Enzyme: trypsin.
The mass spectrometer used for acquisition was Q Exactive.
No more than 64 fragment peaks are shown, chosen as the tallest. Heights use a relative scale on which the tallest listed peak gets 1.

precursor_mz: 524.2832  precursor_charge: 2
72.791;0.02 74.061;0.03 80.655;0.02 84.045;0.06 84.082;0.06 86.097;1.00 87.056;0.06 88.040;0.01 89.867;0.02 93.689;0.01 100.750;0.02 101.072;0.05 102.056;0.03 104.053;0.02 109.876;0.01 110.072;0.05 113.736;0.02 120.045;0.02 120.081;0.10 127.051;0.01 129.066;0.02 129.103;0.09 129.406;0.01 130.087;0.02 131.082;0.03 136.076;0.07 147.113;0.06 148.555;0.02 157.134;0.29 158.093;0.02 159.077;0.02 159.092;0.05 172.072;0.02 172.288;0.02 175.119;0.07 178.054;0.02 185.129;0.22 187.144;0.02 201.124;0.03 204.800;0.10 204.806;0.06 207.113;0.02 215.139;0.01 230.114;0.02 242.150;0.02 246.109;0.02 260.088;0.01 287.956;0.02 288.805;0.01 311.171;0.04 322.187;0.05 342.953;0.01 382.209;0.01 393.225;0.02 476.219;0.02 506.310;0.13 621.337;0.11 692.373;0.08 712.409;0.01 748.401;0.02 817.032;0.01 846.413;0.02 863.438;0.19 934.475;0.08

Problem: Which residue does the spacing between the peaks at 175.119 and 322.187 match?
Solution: The two peaks differ by 147.068; this matches phenylalanine (F), residue mass 147.068.

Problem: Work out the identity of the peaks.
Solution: 86.10 -> immonium L/I, 87.06 -> immonium N, 88.04 -> immonium D, 101.07 -> int AG-28, 120.08 -> immonium F, 129.07 -> int AG, 157.13 -> a2, 158.09 -> y1-17, 172.07 -> int GN, 175.12 -> y1, 185.13 -> b2, 242.15 -> b3, 311.17 -> y5(2+), 322.19 -> y2, 393.23 -> y3, 506.31 -> y4, 621.34 -> y5, 692.37 -> y6, 846.41 -> y8-17, 863.44 -> y8, 934.48 -> y9

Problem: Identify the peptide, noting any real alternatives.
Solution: LAGNADLAFR, firm, 99%